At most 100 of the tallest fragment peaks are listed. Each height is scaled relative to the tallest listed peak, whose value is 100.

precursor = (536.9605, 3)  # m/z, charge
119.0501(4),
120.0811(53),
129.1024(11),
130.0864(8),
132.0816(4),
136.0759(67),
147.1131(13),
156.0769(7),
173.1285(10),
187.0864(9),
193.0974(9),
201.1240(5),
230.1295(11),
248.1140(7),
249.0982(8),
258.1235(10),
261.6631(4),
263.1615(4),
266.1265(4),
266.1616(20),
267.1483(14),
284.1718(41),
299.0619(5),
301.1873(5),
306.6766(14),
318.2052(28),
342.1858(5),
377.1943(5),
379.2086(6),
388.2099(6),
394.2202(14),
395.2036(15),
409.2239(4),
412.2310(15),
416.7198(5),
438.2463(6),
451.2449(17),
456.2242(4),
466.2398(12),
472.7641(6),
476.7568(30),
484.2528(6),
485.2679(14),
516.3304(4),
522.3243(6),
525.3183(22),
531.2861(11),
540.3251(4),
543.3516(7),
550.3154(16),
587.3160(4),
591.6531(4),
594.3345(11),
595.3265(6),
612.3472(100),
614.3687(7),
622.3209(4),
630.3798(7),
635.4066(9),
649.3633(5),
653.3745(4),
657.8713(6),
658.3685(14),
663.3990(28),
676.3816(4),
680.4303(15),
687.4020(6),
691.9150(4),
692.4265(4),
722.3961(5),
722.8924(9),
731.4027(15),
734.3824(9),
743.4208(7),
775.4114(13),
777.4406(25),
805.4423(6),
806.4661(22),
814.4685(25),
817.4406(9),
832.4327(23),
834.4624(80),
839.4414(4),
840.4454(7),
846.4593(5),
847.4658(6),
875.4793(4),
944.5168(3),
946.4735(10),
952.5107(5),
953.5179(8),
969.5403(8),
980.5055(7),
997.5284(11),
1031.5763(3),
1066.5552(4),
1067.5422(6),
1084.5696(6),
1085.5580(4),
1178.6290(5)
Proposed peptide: FFRVLNGYSLQHK (prob. 0.99)
PTMs: none | Elemental formula: C76H113N21O18 | Share of listed intensity explained: 67% | Taxon: Homo sapiens
Peak assignments:
Imm-F 120.0811
y1-H2O 129.1024
y1-NH3 130.0864
Imm-Y 136.0759
y1 147.1131
internal SL-CO 173.1285
internal SL 201.1240
y4++ 263.1615
internal QH 266.1265
y2-H2O 266.1616
a2 267.1483
y2 284.1718
y5++ 306.6766
internal LQH 379.2086
y6++ 388.2099
y3-H2O 394.2202
y3-NH3 395.2036
b7-NH3++ 409.2239
y3 412.2310
y7++ 416.7198
b3 451.2449
internal SLQH 466.2398
internal FRVL 516.3304
y4 525.3183
prec-NH3+++ 531.2861
b4 550.3154
y5-H2O 594.3345
y5-NH3 595.3265
y5 612.3472
a5 635.4066
y11++ 657.8713
b5 663.3990
y12-H2O++ 722.3961
y12-NH3++ 722.8924
y12++ 731.4027
y6 775.4114
b6 777.4406
a7 806.4661
b7-NH3 817.4406
y7 832.4327
b7 834.4624
y8 946.4735
b8-NH3 980.5055
b8 997.5284
b9-H2O 1066.5552
b9-NH3 1067.5422
b9 1084.5696

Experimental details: The sample is from Homo sapiens. Recorded for this sample: strain: U2OS; treatment: untreated; time: 0 h; extract: His10-SUMO-2 conjugate purification (denaturing). Protease used: trypsin. The technique used to fragment the peptides was HCD.